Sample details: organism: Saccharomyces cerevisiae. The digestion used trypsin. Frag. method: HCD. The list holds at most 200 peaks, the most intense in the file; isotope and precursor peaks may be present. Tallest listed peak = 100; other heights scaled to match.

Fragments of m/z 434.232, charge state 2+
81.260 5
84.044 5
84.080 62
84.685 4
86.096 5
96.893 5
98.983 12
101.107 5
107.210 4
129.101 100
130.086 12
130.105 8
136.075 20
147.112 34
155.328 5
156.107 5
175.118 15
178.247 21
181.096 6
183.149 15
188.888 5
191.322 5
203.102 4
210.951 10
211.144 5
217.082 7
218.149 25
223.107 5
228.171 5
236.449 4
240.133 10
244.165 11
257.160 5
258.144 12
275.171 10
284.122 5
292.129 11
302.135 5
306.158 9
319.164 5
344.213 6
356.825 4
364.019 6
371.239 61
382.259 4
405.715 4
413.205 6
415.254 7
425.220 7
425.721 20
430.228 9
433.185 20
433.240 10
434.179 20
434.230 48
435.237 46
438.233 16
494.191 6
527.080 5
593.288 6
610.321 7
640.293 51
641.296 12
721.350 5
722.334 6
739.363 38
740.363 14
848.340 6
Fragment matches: 147.112 is y1; 275.171 is y2; 438.233 is y3; 640.293 is y5; 739.363 is y6; 228.171 is b2; 430.228 is b4; 593.288 is b5; 721.350 is b6; 129.101 is y1-H2O; 130.086 is y1-NH3; 257.160 is y2-H2O; 258.144 is y2-NH3; 722.334 is y6-NH3; 211.144 is b2-NH3; 413.205 is b4-NH3; 101.107 is a1; 425.721 is prec-NH3++; 434.230 is prec++; 284.122 is VSD-H2O internal; 302.135 is VSD internal; 84.044 is immonium Q-NH3; 84.080 is immonium K-NH3; 136.075 is immonium Y; 130.105 is y1-H2O iso1; 641.296 is y5 iso1; 740.363 is y6 iso1
Best hit: KVSDYQK [98%]
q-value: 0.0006 | Residues the ladder does not order: S3-D4